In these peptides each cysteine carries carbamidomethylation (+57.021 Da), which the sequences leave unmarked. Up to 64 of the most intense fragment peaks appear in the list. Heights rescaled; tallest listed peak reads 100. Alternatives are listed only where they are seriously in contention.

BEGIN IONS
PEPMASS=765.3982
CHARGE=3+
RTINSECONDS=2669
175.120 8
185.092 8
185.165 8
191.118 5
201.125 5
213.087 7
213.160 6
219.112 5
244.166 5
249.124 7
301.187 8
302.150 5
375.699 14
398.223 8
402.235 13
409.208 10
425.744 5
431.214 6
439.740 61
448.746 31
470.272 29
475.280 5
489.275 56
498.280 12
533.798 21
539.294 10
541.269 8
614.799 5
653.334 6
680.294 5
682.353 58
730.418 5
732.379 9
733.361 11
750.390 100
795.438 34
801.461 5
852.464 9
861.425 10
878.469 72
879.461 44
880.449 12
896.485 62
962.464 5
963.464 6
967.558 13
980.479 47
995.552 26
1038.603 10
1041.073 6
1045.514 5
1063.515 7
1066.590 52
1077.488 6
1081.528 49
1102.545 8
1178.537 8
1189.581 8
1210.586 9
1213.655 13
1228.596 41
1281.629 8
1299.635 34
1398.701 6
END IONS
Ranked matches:
1. REALPDLTVAFTTEPNHTGPK	99%
Calculated monoisotopic mass: 2293.1703 Da
Mass error: +1.1 ppm
Bond coverage: 14 of 20
Source protein: Oxidoreductase,alpha subunit (FRAAL1051, Q0RRU9)
Observed mass: 2293.173 Da
Order not fixed by the main ion series: R1-L4, P5-D6, T13-E14, P20-K21
Fragment assignments:
  185.09 int. PD-CO
  191.12 int. AF-CO
  201.13 int. TV
  213.09 int. PD
  219.11 int. AF
  244.17 y2
  249.12 int. FT
  301.19 y3
  375.70 y7²⁺
  398.22 b7²⁺
  402.24 y4
  431.21 y8-H2O²⁺
  439.74 b8-H2O²⁺
  448.75 b8²⁺
  470.27 b4
  489.28 b9-H2O²⁺
  498.28 b9²⁺
  533.80 b10²⁺
  539.29 y5
  541.27 y10²⁺
  614.80 y11²⁺
  653.33 y6
  682.35 b6
  732.38 y7-H2O
  733.36 y7-NH3
  750.39 y7
  795.44 b7
  861.43 y8-H2O
  878.47 b8-H2O
  879.46 b8-NH3
  896.49 b8
  962.46 y9-H2O
  963.46 y9-H2O M+1
  967.56 a9
  980.48 y9
  995.55 b9
  1063.52 y10-H2O
  1066.59 b10
  1081.53 y10
  1210.59 y11-H2O
  1213.66 b11
  1228.60 y11
  1281.63 y12-H2O
  1299.64 y12
  1398.70 y13

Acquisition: Species sampled: Frankia alni ACN14a. Proteolysis: trypsin. Source instrument: Q Exactive.